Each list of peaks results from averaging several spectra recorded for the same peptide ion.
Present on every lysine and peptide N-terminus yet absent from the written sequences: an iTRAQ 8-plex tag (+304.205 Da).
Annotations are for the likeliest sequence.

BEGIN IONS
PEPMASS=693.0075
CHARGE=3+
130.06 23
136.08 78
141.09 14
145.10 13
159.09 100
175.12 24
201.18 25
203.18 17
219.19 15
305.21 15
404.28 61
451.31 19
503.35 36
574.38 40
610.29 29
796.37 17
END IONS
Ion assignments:
- 175.12: y1
- 610.29: y5
- 796.37: y6
- 404.28: b1
- 503.35: b2
- 574.38: b3
- 136.08: Y immonium
- 159.09: W immonium
- 305.21: intact tag
Hits:
  VVAWYDNEWGYSQR | 0.90
PTMs: only the fixed ones
Molecular formula: C89[13C]7H133N24[15N]O27
Bonds covered: 6 of 13
From protein: Glyceraldehyde-3-phosphate dehydrogenase GAPB, chloroplastic (GAPB, P25857)
Protein positions: 393-406
Stretches of unproven order: W4-E8, G10-Q13

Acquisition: The sample under study is from Arabidopsis thaliana. Fragmentation was done with HCD.